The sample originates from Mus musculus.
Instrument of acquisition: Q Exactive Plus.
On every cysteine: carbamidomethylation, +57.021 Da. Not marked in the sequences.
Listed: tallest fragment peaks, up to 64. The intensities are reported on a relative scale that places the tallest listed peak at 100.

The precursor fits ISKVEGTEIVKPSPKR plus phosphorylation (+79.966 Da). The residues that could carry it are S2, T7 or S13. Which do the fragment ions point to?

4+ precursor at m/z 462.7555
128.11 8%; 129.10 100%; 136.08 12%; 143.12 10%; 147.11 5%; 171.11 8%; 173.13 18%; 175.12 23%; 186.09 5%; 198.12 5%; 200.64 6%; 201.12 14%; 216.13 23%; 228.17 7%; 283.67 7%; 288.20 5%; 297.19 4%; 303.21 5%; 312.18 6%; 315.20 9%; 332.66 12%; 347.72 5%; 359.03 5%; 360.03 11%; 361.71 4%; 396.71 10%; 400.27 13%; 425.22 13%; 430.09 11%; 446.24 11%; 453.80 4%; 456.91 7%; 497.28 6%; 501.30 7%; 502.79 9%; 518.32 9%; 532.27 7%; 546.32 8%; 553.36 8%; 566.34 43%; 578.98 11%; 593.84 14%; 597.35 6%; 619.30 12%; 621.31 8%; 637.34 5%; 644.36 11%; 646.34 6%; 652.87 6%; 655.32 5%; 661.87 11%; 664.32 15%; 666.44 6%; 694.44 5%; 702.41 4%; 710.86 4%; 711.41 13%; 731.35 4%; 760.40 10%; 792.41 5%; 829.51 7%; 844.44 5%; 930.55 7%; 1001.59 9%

Ion evidence (y5(2+) at 332.66, y7(2+) at 446.24 and y5 at 664.32) fits S13, not T7. With the modification on S13 there is a fit to b2 at 201.12, y5(2+) at 332.66 and y5 at 664.32; with it on S2 there is not. The answer is S13, corresponding to ISKVEGTEIVKPS(ph)PKR.

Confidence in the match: 99%
Peak assignments: 173.13 a2; 175.12 y1; 198.12 internal SK-H2O; 200.64 y3(2+); 201.12 b2; 216.13 internal SK; 228.17 internal KV; 283.67 y5-H3PO4(2+); 297.19 internal SKV-H2O; 303.21 y2; 315.20 internal SKV; 332.66 y5(2+); 347.72 y6-H3PO4(2+); 396.71 y6(2+); 400.27 y3; 446.24 y7(2+); 502.79 y8(2+); 518.32 y9-H3PO4(2+); 566.34 y5-H3PO4; 578.98 y15(3+); 597.35 y11-H3PO4(2+); 637.34 y11-H2O(2+); 646.34 y11(2+); 661.87 y12-H3PO4(2+); 664.32 y5; 694.44 y6-H3PO4; 710.86 y12(2+); 711.41 y13-H3PO4(2+); 760.40 y13(2+); 792.41 y6; 844.44 b8